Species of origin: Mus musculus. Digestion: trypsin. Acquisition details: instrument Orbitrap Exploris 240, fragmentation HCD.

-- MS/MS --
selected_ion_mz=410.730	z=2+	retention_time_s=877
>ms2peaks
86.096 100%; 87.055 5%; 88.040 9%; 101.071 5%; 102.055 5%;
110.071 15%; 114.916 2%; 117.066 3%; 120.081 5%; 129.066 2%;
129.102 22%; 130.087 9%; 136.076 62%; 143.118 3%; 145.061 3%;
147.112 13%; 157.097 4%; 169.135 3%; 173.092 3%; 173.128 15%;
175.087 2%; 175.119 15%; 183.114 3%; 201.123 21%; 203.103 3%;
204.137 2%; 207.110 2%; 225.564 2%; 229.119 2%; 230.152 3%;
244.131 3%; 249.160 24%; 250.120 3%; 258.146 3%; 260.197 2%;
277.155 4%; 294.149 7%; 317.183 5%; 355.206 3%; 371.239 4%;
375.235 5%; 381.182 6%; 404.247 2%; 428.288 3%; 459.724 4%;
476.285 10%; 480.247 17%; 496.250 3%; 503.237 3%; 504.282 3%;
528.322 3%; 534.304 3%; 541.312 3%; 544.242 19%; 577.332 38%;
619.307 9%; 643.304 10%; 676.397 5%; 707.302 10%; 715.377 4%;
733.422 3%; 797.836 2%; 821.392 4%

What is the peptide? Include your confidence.
  SGLSTVTR (0.99)

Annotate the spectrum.
86.10 imm. L/I | 117.07 a(2) | 145.06 b(2) | 175.12 y(1) | 230.15 a(3) | 258.15 b(3) | 375.24 y(3) | 476.29 y(4) | 676.40 y(6) | 733.42 y(7)

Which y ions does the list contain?
y1, y3, y4, y6 and y7.